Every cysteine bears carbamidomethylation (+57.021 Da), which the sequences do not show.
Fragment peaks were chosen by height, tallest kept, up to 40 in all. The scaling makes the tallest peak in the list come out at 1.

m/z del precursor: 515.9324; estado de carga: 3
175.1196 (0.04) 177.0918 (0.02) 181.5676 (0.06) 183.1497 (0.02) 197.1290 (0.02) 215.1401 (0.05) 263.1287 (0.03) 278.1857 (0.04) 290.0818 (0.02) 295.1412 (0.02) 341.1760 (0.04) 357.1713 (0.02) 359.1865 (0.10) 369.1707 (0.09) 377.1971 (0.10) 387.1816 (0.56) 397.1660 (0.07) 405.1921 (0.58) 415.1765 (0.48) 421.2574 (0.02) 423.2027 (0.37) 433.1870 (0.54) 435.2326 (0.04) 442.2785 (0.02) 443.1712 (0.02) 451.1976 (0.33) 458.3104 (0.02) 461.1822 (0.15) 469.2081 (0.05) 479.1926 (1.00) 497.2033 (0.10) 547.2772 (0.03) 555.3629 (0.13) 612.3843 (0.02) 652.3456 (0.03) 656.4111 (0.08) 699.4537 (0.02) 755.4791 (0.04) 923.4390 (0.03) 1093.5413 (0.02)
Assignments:
175.1196	y_1
278.1857	y_4(2+)
458.3104	y_3
555.3629	y_4
656.4111	y_5
755.4791	y_6
Peptide: EGAMCELVTPK[Acetyl]IR
ID confidence: fairly high
Could also be: none
PTMs: acetylation on K11; Elemental formula: C65H112N18O21S2; Calculated monoisotopic mass: 1544.7691 Da; Precursor mass error: +4.1 ppm; Backbone bonds with an ion: 5 of 12; Protein: Dihydroorotase (URA4, P20051); Species: Saccharomyces cerevisiae; Residues whose order the peaks leave open: E1-L7, K11-I12

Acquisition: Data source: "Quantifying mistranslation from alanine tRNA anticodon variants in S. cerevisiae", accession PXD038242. Sample source (organism): Saccharomyces cerevisiae. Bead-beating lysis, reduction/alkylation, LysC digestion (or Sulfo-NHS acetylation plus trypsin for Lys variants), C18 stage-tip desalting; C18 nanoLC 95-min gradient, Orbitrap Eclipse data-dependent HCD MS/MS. Sample conditions: material: cells; medium: medium lacking leucine and uracil. The digestion used trypsin. Fragmentation was carried out by HCD, with Orbitrap Eclipse as the instrument.